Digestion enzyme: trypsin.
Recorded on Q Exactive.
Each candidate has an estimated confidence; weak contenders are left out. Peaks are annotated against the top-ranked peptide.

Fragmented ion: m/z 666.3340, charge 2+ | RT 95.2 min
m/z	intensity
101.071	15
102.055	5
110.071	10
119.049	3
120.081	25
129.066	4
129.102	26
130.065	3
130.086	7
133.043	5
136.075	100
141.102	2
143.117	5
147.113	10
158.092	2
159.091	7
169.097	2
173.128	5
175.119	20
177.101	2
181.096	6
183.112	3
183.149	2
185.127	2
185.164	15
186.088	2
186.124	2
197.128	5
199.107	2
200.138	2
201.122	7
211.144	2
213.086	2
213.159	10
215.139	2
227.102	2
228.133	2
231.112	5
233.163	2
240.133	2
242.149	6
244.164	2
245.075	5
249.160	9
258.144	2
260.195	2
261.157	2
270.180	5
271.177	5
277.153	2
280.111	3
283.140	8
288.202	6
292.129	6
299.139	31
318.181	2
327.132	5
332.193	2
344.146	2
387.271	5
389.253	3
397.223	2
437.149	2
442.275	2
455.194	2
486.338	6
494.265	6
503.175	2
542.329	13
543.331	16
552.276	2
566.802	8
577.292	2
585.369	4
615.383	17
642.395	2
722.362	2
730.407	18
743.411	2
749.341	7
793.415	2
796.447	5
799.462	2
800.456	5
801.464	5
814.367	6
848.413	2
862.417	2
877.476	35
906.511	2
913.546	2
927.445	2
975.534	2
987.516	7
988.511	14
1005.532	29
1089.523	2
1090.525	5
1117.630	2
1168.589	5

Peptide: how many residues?
10 residues long.

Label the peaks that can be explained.
175.12 is y1 +R, 288.20 is y2 +I, 387.27 is y3 +V, 486.34 is y4 +V, 615.38 is y5 +E, 730.41 is y6 +D, 877.48 is y7 +F, 1005.53 is y8 +Q, 1168.59 is y9 +Y, 327.13 is b2 +YY, 455.19 is b3 +Q, 158.09 is y1-NH3, 271.18 is y2-NH3, 987.52 is y8-H2O, 988.51 is y8-NH3, 494.27 is y8-H2O++, 299.14 is a2, 185.16 is internal VI-CO, 213.16 is internal VI, 245.08 is internal DE, 292.13 is internal YQ, 344.15 is internal DEV, 101.07 is immonium Q, 102.06 is immonium E, 120.08 is immonium F, 136.08 is immonium Y

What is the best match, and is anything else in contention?
1. YYQFDEVVIR (confidence 99%)

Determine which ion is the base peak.
Peak at m/z 136.075, assigned immonium Y: the immonium ion of tyrosine.

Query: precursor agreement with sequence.
The m/z calculates to 666.3352, so the error is -1.7 ppm.

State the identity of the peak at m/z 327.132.
m/z 327.132: b2, the first 2 residues (YY), charge 1+.

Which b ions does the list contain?
b2 and b3.